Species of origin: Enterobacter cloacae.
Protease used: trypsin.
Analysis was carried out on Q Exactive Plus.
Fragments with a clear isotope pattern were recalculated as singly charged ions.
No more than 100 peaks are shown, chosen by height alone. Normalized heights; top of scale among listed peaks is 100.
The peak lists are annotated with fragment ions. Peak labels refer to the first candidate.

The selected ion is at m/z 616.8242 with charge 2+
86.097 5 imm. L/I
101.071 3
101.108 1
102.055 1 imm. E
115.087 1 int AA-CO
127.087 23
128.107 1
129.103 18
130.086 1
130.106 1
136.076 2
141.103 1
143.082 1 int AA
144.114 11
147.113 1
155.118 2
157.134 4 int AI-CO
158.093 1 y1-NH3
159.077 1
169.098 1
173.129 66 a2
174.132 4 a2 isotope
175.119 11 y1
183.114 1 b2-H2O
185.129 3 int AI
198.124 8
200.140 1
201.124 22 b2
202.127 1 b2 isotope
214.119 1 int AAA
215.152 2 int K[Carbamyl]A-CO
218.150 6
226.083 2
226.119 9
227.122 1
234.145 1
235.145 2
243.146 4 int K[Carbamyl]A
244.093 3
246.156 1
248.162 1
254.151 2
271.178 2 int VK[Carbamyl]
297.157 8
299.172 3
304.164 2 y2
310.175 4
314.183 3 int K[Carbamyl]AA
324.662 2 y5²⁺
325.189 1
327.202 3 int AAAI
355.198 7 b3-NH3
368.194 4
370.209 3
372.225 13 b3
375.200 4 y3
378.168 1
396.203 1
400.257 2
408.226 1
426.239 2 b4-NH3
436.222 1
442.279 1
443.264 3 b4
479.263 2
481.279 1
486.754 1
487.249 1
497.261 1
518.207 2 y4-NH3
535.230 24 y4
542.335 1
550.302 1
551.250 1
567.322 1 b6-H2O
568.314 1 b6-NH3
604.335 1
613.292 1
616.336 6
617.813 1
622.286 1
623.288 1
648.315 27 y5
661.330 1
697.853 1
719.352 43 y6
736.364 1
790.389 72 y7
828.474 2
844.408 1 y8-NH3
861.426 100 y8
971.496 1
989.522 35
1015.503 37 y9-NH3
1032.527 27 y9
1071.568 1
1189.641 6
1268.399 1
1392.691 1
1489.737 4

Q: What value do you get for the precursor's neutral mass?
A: 1231.634 Da [(m/z − 1.00728) × 2].

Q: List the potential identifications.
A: TVK[Carbamyl]AAAIC[Carbamidomethyl]AER 90%

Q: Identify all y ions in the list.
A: y1, y2, y3, y4, y5, y6, y7, y8 and y9.

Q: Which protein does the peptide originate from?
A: Phosphate acetyltransferase (DN595_02365, A0AB37VNK8), residues 416 to 426 (not unique: other genes encoding it, 8).

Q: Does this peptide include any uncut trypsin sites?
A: No, none.